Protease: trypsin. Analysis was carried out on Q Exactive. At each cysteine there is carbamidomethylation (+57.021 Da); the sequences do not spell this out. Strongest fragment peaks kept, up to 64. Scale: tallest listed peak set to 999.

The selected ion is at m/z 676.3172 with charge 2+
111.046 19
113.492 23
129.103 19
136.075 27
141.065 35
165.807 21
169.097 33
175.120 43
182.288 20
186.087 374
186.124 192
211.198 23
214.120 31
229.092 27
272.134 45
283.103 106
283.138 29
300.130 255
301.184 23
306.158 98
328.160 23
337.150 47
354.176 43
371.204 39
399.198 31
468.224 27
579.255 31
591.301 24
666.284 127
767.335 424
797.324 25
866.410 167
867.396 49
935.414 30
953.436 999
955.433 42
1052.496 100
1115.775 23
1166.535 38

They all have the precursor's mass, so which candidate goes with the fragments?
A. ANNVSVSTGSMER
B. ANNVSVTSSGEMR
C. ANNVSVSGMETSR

ANNVSVTSSGEMR, labeled B.

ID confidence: 99%
Ion assignments: 953.436 -> y9; 767.335 -> y7; 186.087 -> b2; 300.130 -> b3; 186.124 -> int NV-CO; 866.410 -> y8; 666.284 -> y6; 283.103 -> b3-NH3; 1052.496 -> y10; 306.158 -> y2; 272.134 -> a3; 175.120 -> y1; 371.204 -> a4; 1166.535 -> y11; 214.120 -> int NV; 579.255 -> y5; 399.198 -> b4; 935.414 -> y9-H2O; 229.092 -> int NN; 468.224 -> b5-H2O; 328.160 -> int NNV